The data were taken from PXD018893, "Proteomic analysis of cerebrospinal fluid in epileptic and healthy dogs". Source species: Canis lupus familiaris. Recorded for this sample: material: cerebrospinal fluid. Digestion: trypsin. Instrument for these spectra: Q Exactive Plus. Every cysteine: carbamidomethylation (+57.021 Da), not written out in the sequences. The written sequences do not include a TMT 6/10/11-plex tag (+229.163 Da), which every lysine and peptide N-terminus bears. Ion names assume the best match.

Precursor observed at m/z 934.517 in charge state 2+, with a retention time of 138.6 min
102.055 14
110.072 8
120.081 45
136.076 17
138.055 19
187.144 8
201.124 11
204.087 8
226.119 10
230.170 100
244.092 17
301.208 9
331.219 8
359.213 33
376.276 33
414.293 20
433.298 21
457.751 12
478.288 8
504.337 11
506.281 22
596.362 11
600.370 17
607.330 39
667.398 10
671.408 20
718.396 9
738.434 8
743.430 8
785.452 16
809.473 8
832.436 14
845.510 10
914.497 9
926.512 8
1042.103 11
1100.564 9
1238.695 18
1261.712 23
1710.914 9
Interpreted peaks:
230.170	intact tag
120.081	imm(F)
607.330	b3
359.213	b1
376.276	y1
1261.712	y9
506.281	b2
136.076	imm(Y)
832.436	b5
102.055	imm(E)
504.337	y2
226.119	int. PQ
667.398	y3
809.473	y5
738.434	y4
331.219	a1
478.288	a2
Putative IDs:
* EFTPQVQAAYQK (0.99)
Formula: C80[13C]8H136N18[15N]2O24; Monoisotopic mass: 1867.0245 Da; Share of listed intensity explained: 58%; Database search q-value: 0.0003; Residues the ladder does not order: P4-Q5, V6-Q7